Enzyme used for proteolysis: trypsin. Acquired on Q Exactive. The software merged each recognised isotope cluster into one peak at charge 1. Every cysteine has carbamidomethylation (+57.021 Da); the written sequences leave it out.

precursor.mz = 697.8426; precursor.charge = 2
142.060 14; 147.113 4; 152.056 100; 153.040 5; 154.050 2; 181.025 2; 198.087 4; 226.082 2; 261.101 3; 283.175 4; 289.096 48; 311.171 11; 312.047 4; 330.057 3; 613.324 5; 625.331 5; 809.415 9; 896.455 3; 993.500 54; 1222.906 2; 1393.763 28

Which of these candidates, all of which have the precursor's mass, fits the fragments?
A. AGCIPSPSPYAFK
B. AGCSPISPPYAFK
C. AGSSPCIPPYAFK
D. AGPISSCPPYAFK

A
Matched b and y fragment ions: 6 for A, 4 for B, 2 for C and 2 for D.

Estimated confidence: firm
Interpreted peaks: 147.11 (y1); 261.10 (a3); 289.10 (b3); 625.33 (y5); 809.42 (y7); 896.46 (y8); 993.50 (y9)